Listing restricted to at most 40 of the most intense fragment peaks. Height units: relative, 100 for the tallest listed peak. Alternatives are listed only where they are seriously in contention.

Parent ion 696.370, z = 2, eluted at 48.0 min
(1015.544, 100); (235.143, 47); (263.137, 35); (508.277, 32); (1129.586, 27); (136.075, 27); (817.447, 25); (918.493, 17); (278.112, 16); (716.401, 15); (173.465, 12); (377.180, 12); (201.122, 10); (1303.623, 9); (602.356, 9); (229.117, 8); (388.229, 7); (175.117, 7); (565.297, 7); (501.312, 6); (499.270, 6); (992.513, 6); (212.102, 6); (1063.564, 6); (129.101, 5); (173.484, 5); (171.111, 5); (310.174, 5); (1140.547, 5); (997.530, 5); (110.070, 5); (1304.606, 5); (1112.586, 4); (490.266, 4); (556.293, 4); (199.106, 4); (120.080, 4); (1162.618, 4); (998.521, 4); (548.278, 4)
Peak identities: 175.117 = y1 +R, 388.229 = y3 +NV, 501.312 = y4 +L, 602.356 = y5 +T, 716.401 = y6 +N, 817.447 = y7 +T, 918.493 = y8 +T, 1015.544 = y9 +P, 508.277 = y9 2+, 1129.586 = y10 +N, 565.297 = y10 2+, 263.137 = b2 +VY, 377.180 = b3 +N, 997.530 = y9-H2O, 998.521 = y9-NH3, 499.270 = y9-H2O 2+, 556.293 = y10-H2O 2+, 235.143 = a2, 171.111 = PT-CO internal, 199.106 = PT internal, 212.102 = NP internal, 278.112 = YN internal, 136.075 = immonium Y
Likeliest peptide: VYNPTTNTLNVR [0.99]
Modified residues: none
Calculated mass: 1390.7205 Da
Explained intensity: 80%
Bond coverage: 9 of 11
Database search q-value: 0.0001
Taxon: Labeo rohita
Observed mass: 1390.725 Da
Residues the ladder does not order: V1-Y2, N10-V11

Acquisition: The sample was sourced from Labeo rohita. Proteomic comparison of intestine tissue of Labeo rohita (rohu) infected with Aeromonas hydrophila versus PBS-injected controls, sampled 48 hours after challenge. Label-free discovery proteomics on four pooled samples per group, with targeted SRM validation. Sample conditions: material: intestine tissue; treatment: vehicle (PBS injection); time: 48 hours post infection. Protein digestion was performed with trypsin. Precursors were fragmented using HCD; instrument: Orbitrap Fusion.